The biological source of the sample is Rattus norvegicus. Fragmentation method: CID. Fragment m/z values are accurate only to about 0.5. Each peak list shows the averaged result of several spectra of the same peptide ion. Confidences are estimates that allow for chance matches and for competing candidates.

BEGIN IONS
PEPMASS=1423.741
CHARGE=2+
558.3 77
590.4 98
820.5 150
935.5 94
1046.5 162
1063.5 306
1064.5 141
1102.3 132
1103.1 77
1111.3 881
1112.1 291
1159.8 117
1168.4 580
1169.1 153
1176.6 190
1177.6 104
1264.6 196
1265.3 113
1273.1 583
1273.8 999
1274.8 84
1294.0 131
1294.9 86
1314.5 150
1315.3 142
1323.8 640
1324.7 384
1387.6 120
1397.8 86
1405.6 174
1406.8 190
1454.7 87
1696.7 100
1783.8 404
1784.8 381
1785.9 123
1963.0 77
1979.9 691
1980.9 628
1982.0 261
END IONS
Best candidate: ISTPLNPGSPVSNQMFIQDYVANLLK [almost certain, 99%]
Mods: none
Formula: C128H204N32O39S
Calculated mass: 2845.4684 Da
Bond coverage: 12 of 25
Source protein: Exportin-1 (Xpo1, Q80U96)
Species: Rattus norvegicus
Annotated peaks: y20 2+ (1111.3), y17 (1979.9), y11 or y24 2+ (1323.8), y17 13C (1980.9), y23 2+ (1273.1), y21 2+ (1168.4), y15 (1783.8), y15 13C (1784.8), y9 or b11 (1063.5), b13 (1264.6), y10 (1176.6), b11-NH3 or y9-NH3 (1046.5), y7 (820.5), y10 13C (1177.6), y14 (1696.7), y8 (935.5), y12 (1454.7), y5 (558.3), y17-NH3 (1963.0)